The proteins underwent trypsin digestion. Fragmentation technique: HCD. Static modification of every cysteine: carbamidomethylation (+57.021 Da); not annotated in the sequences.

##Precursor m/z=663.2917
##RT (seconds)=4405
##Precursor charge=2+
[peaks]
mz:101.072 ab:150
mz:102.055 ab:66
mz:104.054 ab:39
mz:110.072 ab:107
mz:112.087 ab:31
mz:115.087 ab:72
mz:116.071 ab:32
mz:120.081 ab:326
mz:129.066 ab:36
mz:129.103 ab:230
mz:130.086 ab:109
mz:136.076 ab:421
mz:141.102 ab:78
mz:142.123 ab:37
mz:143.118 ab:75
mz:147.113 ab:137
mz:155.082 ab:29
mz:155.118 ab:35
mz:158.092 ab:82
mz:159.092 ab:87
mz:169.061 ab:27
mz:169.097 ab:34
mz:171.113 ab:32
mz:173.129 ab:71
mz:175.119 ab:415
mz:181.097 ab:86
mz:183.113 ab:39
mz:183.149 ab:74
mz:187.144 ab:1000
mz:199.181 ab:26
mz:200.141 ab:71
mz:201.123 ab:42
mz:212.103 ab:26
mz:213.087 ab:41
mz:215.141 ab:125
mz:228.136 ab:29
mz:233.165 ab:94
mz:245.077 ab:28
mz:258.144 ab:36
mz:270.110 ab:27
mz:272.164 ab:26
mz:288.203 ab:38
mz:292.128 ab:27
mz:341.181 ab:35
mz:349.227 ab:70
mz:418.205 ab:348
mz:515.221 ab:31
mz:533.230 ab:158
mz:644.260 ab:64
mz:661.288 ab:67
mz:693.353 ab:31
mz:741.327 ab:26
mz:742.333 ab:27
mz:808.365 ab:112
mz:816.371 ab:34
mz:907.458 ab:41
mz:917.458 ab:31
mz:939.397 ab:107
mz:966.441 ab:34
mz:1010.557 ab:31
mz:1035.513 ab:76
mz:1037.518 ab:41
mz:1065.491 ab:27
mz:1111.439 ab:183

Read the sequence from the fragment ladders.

The precursor m/z of 663.2917 at charge 2+ translates to a neutral mass of 1324.569 Da.

Start at 19.018 (water plus a proton) and follow the y series from the C-terminus:
y1 175.119: +156.101 = R
y3 418.205: +243.086 = possibly D + Q, or E + N, or G + W
y4 533.230: +115.025 = a gap consistent with D
y5 661.288: +128.058 = Q
y6 808.365: +147.077 = F
y7 939.397: +131.032 = M
y9 1111.439: +172.042 = possibly D + G
MH+ minus the last y ion: 214.14 = possibly L/I + T

With a proton (1.007) as the starting point, the b ladder from the N-terminus reads:
b2 215.141: +214.134 = possibly L/I + T
b3 272.164: +57.023 = G

From b 272.164, y 939.397 and the neutral mass: 115.02 = D

Putting the steps together: <214.134>GDMFQ<115.025><243.086>R. This is not a full sequence.

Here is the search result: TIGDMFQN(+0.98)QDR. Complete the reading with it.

214.134 Da is TI, whose residues add up to 214.132.
115.025 Da is N(+0.98), whose residues add up to 115.027.
243.086 Da is QD, whose residues add up to 243.086.
The whole peptide comes to 1324.572 Da, against 1324.569 measured.

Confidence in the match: highly likely, 95%
Assigned peaks: 101.07 Imm-Q | 104.05 Imm-M | 112.09 Imm-R-NH3 | 120.08 Imm-F | 143.12 IG-CO internal | 158.09 y1-NH3 | 171.11 IG internal | 175.12 y1 | 187.14 a2 | 215.14 b2 | 272.16 b3 | 418.21 y3 | 515.22 y4-H2O | 533.23 y4 | 644.26 y5-NH3 | 661.29 y5 | 808.37 y6 | 939.40 y7 | 1111.44 y9